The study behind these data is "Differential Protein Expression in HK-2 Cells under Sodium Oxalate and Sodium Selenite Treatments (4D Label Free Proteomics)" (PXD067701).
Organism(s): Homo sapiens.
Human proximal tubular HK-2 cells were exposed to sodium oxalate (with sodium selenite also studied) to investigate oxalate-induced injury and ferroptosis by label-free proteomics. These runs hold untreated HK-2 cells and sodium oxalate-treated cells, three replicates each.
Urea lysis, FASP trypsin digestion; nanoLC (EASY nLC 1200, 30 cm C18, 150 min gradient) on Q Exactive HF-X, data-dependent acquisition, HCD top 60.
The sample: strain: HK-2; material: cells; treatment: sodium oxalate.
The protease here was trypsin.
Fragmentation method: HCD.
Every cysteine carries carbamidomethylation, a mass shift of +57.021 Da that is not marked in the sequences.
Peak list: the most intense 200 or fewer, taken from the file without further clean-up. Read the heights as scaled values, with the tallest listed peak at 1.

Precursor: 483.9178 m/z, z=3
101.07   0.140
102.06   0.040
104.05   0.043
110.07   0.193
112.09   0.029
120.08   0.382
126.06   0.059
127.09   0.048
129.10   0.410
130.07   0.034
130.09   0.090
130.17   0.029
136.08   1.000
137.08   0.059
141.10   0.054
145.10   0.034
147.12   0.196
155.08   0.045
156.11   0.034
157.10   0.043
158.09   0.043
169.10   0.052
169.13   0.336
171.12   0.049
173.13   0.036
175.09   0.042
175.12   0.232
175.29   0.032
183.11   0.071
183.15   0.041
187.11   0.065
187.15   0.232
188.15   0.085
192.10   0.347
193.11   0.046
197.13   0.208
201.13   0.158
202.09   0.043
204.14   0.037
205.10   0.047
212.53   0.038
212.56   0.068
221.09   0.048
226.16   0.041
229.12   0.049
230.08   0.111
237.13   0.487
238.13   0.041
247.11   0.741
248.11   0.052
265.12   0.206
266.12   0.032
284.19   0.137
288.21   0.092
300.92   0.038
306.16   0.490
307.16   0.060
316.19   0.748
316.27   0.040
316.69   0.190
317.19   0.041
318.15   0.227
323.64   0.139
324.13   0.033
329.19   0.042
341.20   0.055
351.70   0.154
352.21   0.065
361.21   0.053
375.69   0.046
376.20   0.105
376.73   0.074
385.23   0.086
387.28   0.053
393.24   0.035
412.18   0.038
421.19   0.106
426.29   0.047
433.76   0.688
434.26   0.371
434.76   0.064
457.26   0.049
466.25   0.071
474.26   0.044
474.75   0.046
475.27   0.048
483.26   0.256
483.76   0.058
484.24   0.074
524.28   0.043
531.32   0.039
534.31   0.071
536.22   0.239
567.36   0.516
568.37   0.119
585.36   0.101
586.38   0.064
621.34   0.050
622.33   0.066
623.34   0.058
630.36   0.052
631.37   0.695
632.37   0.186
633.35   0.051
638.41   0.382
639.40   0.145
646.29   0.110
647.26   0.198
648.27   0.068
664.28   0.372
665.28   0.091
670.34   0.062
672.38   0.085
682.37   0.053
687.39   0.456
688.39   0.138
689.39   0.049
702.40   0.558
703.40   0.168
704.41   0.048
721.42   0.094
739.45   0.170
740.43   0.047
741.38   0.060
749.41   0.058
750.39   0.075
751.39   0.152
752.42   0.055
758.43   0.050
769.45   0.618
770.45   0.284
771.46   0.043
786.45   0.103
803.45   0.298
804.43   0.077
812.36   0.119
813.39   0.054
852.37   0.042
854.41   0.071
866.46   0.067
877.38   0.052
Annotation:
m/z 175.12: y1
m/z 306.16: y2
m/z 421.19: y3
m/z 536.22: y4
m/z 664.28: y5
m/z 877.38: y8
m/z 226.16: b2
m/z 630.36: b6
m/z 687.39: b7
m/z 786.45: b8
m/z 158.09: y1-NH3
m/z 202.09: y3-H2O++
m/z 647.26: y5-NH3
m/z 323.64: y5-H2O++
m/z 101.07: imm Q
m/z 104.05: imm M
m/z 112.09: imm R-NH3
m/z 120.08: imm F
m/z 665.28: y5 isotope
m/z 688.39: b7 isotope
m/z 689.39: b7 2nd isotope
Match: KPTVFGGVQDDMR
Match confidence: 99%
Modifications: none | Formula: C62H100N18O20S | Error: +16.1 ppm | Intensity explained: 17% | Backbone bonds with an ion: 9 of 12 | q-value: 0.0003 | Protein: Aldehyde dehydrogenase X, mitochondrial (ALDH1B1, P30837) | Protein positions: 399-411 | Measured neutral mass: 1448.732 Da | Peptide ends: one end was not made by the enzyme | Order taken from the database: K1-P2, T3-F5